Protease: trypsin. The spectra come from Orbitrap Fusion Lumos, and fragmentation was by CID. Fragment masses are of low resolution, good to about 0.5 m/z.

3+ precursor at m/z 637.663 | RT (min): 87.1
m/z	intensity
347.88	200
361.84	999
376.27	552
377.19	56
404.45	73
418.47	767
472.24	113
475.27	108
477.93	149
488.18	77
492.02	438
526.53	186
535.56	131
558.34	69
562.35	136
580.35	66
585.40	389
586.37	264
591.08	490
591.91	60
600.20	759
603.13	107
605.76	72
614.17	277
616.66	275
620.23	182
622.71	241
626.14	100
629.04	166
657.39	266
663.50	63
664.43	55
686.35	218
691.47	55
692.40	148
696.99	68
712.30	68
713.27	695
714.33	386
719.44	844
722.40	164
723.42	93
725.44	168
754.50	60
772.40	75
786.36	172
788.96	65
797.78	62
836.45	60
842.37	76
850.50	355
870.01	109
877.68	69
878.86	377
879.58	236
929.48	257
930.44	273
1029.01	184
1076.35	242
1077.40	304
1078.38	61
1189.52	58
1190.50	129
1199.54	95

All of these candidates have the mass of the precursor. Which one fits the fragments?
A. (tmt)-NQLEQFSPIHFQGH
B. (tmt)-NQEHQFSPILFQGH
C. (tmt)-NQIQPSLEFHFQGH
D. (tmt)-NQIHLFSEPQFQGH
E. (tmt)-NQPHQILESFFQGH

D.

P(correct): 99%
Annotation: b4^2+ = 361.84, b5^2+ = 418.47, b8^2+ = 600.20, y6 = 713.27, b8-H2O^2+ = 591.08, b6^2+ = 492.02, b3 = 585.40, y6 M+1 = 714.33, b13^2+ = 878.86, y8 = 929.48, y9 = 1076.35, b7-H2O^2+ = 526.53, b11^2+ = 786.36, b4 = 722.40, b7^2+ = 535.56, b2 = 472.24, b4 M+1 = 723.42, y4 = 488.18, y7 = 842.37, y10 = 1189.52